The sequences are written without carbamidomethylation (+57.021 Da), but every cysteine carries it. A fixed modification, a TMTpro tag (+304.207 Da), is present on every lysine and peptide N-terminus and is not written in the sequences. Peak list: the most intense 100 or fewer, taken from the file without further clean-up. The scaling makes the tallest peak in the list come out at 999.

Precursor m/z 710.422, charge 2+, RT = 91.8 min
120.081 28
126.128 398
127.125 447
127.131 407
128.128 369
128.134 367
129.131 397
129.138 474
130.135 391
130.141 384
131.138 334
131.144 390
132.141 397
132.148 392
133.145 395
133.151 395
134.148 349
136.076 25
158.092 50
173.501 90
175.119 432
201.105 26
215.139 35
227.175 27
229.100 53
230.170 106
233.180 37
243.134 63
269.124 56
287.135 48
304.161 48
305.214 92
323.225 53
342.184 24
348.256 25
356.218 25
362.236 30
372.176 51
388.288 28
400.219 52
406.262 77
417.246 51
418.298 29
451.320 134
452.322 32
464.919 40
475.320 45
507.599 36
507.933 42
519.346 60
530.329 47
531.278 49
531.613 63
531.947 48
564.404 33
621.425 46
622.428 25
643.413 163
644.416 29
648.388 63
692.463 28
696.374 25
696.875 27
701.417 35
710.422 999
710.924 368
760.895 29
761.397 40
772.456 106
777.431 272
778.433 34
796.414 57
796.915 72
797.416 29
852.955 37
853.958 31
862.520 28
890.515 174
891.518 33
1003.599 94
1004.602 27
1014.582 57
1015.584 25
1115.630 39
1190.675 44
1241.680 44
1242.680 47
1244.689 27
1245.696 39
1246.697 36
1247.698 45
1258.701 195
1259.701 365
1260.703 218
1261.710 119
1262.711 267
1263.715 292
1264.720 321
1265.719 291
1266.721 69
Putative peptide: TLEEILLER
How sure: near certain, 99%
Elemental formula: C57[13C]7H111N13[15N]2O20
Matched intensity: 70%
Bonds covered: 8 of 8
Residues whose order the peaks leave open: none
Annotated peaks: 126.128 -> reporter ion, 127.125 -> reporter ion, 127.131 -> reporter ion, 128.128 -> reporter ion, 128.134 -> reporter ion, 129.131 -> reporter ion, 129.138 -> reporter ion, 130.135 -> reporter ion, 130.141 -> reporter ion, 131.138 -> reporter ion, 131.144 -> reporter ion, 132.141 -> reporter ion, 132.148 -> reporter ion, 133.145 -> reporter ion, 133.151 -> reporter ion, 134.148 -> reporter ion, 158.092 -> y1-NH3, 175.119 -> y1, 287.135 -> y2-NH3, 304.161 -> y2, 305.214 -> cleaved tag, 356.218 -> int(EIL), 372.176 -> int(LEE), 400.219 -> y3-NH3, 406.262 -> b1, 417.246 -> y3, 519.346 -> b2, 530.329 -> y4, 643.413 -> y5, 644.416 -> y5 iso1, 648.388 -> b3, 701.417 -> p-H2O^2, 710.422 -> p^2, 710.924 -> p^2 iso1, 772.456 -> y6, 777.431 -> b4, 778.433 -> b4 iso1, 862.520 -> a5, 890.515 -> b5, 891.518 -> b5 iso1, 1003.599 -> b6, 1004.602 -> b6 iso1, 1014.582 -> y8, 1015.584 -> y8 iso1

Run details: The specimen is from Rattus norvegicus. The protein sample was treated with trypsin for digestion. The measurements used Orbitrap Fusion as the mass spectrometer and HCD for fragmentation.